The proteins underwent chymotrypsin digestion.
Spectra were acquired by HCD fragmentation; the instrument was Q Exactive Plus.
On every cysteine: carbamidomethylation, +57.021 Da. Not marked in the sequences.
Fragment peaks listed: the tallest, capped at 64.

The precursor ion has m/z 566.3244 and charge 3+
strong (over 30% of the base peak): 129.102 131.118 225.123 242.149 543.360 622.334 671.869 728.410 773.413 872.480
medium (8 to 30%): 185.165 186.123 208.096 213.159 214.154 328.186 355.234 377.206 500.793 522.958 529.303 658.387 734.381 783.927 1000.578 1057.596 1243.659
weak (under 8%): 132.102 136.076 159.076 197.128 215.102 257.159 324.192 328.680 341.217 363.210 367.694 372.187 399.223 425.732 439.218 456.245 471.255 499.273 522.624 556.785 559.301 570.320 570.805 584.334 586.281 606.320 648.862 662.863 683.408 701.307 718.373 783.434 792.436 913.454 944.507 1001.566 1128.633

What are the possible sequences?
- LQLVDAGKVDDARALL [99%]

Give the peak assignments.
| m/z | ion |
|---|---|
| 132.10 | y1+ |
| 185.17 | int(LV-CO) |
| 186.12 | int(GK) |
| 213.16 | int(LV) |
| 214.15 | a2+ |
| 215.10 | int(VD) |
| 225.12 | b2-NH3+ |
| 242.15 | b2+ |
| 257.16 | int(AGK) |
| 328.19 | int(LVD) |
| 341.22 | int(QLV) |
| 355.23 | b3+ |
| 372.19 | int(DAGK) |
| 399.22 | int(LVDA) |
| 456.25 | int(QLVD) |
| 500.79 | y9++ |
| 529.30 | y10++ |
| 543.36 | y5+ |
| 622.33 | y12++ |
| 658.39 | y6+ |
| 662.86 | y13-H2O++ |
| 671.87 | y13++ |
| 718.37 | b14-NH3++ |
| 728.41 | y14++ |
| 773.41 | y7+ |
| 783.43 | b15++ |
| 783.93 | y15-NH3++ |
| 792.44 | y15++ |
| 872.48 | y8+ |
| 1000.58 | y9+ |
| 1057.60 | y10+ |
| 1128.63 | y11+ |
| 1243.66 | y12+ |

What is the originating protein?
Leucine-rich PPR motif-containing protein, mitochondrial (LRPPRC, P42704), residues 1259 to 1274.

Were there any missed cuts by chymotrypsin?
3 altogether: after L1, L3 and L15.

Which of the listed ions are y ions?
y1, y5, y6, y7, y8, y9, y10, y11, y12, y13, y14 and y15.

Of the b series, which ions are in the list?
b2, b3 and b15.